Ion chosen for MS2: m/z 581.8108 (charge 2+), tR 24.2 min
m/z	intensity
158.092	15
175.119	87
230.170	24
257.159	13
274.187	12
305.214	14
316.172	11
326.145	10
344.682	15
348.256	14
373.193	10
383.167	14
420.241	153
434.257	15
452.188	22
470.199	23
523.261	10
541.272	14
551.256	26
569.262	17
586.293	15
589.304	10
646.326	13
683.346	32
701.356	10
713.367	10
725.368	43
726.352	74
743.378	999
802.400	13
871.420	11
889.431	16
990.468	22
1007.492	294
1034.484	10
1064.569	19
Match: (tmtpro)-DPGGGGGSVR
Confidence: 99%
Modifications: a TMTpro tag on the N-terminus | Chemical formula: C41[13C]7H80N14[15N]2O17 | Precursor error: +0.7 ppm | Bonds covered: 6 of 9 | Organism: Mus musculus | Observed mass: 1161.607 Da | Order taken from the database: none
Peak identities: y1 175.12 | y2 274.19 | y7 589.30 | y8 646.33 | y9 743.38 | b1 420.24 | b7 802.40 | b8 889.43 | y1-NH3 158.09 | y2-NH3 257.16 | y9-H2O 725.37 | y9-NH3 726.35 | b8-H2O 871.42 | internal PGGGG 326.15 | internal PGGGGG 383.17 | whole tag 305.21

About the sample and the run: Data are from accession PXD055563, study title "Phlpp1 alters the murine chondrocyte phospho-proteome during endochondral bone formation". This one is from Mus musculus. Experimental condition: material: chondrocytes; extract: total protein (unenriched); fraction: 02. Enzymatic digestion was performed using trypsin. Instrument used: Orbitrap Fusion Lumos.